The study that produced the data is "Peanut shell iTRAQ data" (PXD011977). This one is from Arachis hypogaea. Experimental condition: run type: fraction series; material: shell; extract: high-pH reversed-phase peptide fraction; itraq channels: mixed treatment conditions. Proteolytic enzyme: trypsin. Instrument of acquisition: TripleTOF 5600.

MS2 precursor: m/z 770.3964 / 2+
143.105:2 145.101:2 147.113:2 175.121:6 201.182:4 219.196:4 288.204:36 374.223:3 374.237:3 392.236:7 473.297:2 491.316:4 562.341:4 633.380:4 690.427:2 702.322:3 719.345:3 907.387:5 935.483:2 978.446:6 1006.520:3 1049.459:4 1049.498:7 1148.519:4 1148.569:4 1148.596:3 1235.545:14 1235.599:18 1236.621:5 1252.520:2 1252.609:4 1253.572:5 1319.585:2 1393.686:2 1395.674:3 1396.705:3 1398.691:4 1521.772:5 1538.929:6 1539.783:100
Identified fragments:
- y1 +R, 175.121
- y2 +L, 288.204
- y6, 719.345
- y9 +AGM, 978.446
- y10 +A, 1049.498
- y11 +V, 1148.569
- b2 +(itraq8)-SV, 491.316
- b3 +A, 562.341
- b4 +A, 633.380
- b7 +GMN, 935.483
- b8 +A, 1006.520
- b10 +MD, 1252.609
- y6-17, 702.322
- b2-18, 473.297
- prec, 1539.783
Best match: (itraq8)-SVAAGMNAMDLR
Conf.: almost certain
Formula: C56[13C]7H110N19[15N]O20S2 | Monoisotopic mass: 1538.7852 Da | Matched intensity: 63% | Cleavages seen: 9 of 11 | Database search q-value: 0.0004 | Precursor neutral mass: 1538.778 Da